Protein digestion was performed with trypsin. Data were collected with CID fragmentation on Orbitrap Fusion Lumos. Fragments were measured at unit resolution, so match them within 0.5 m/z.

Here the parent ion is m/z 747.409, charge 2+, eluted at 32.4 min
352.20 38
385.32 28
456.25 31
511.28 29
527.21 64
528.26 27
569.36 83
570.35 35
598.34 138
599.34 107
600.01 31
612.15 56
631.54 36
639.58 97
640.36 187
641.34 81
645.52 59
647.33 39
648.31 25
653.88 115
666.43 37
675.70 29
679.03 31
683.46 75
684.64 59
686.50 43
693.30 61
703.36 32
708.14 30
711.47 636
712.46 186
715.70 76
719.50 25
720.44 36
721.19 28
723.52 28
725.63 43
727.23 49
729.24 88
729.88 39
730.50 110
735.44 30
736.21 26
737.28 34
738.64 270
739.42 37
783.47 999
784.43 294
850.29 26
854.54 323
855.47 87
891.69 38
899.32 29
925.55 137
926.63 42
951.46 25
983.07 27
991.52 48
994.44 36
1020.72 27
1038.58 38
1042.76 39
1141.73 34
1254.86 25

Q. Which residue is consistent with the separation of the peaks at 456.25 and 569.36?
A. The gap equals 113.11 and corresponds to leucine or isoleucine (L/I), which has a residue mass of 113.08.

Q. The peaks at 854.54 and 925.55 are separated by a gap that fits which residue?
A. The spacing comes out at 71.01. That corresponds to alanine (A), residue mass 71.04.

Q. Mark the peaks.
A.
m/z 599.34: y5
m/z 686.50: y6
m/z 783.47: y7
m/z 854.54: y8
m/z 925.55: y9
m/z 1038.58: y10
m/z 385.32: b4
m/z 456.25: b5
m/z 569.36: b6
m/z 640.36: b7
m/z 711.47: b8
m/z 683.46: a8
m/z 738.64: p-H2O(2+)
m/z 570.35: b6 M+1
m/z 641.34: b7 M+1
m/z 712.46: b8 M+1
m/z 784.43: y7 M+1
m/z 855.47: y8 M+1
m/z 926.63: y9 M+1

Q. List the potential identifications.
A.
- IAEAALAAPSPQQAR, secure